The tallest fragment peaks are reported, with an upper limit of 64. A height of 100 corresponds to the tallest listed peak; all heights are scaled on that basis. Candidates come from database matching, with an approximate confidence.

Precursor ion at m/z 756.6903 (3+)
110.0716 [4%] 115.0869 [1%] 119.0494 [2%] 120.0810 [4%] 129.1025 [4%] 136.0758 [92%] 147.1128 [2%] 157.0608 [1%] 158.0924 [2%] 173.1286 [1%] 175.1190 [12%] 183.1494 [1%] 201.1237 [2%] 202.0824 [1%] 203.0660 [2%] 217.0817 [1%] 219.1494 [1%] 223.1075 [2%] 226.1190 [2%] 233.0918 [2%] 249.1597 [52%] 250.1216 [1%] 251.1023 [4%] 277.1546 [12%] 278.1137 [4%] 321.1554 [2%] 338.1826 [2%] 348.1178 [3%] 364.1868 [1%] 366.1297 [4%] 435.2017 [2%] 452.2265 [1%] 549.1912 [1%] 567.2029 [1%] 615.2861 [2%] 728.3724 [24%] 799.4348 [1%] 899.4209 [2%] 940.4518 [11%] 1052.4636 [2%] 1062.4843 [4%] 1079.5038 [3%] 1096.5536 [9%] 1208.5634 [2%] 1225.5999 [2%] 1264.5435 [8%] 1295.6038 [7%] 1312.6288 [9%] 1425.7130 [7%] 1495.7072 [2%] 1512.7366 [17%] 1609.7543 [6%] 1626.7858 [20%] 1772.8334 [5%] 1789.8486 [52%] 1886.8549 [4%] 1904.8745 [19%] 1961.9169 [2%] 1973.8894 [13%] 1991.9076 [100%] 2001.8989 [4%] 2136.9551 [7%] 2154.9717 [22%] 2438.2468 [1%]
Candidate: LYSDYNSISERPDLYNYR
Probability: 99%
Mods: none | Calculated monoisotopic mass: 2267.0495 Da | Precursor mass error: -0.2 ppm | Explained intensity: 91% | Backbone bonds with an ion: 16 of 17 | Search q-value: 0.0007 | Measured neutral mass: 2267.049 Da | Order not shown by the fragments: P12-D13
Fragment assignments:
- 1991.91: y_16
- 136.08: imm Y
- 1789.85: y_14
- 249.16: a_2
- 728.37: y_5
- 2154.97: y_17
- 1626.79: y_13
- 1904.87: y_15
- 1512.74: y_12
- 1973.89: y_16-H2O
- 277.15: b_2
- 175.12: y_1
- 940.45: y_7
- 1096.55: y_8
- 1312.63: y_10
- 1295.60: y_10-NH3
- 2136.96: y_17-H2O
- 1425.71: y_11
- 1609.75: y_13-NH3
- 1772.83: y_14-NH3
- 278.11: int(YN)
- 366.13: int(YSD)
- 1886.85: y_15-H2O
- 251.10: int(YS)
- 348.12: int(YSD-H2O)
- 321.16: y_2-NH3
- 223.11: int(YS-CO)
- 158.09: y_1-NH3
- 615.29: y_4
- 1208.56: y_9-NH3
- 201.12: int(SI)
- 338.18: y_2
- 1495.71: y_12-NH3
- 435.20: y_3-NH3
- 1225.60: y_9
- 233.09: int(YS-H2O)
- 203.07: int(SD)
- 202.08: int(NS)
- 173.13: int(SI-CO)
- 452.23: y_3
- 364.19: b_3
- 217.08: int(SE)

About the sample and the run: Organisms in this study: Spodoptera frugiperda and Trichoplusia ni. Conditions of this sample: strain: Sf21; material: cells; extract: tryptic peptides, high pH reversed-phase prefractionated; method: MaxQuant Andromeda peak list, HCD FTMS. Digestion enzyme: trypsin. The software merged each recognised isotope cluster into one peak at charge 1.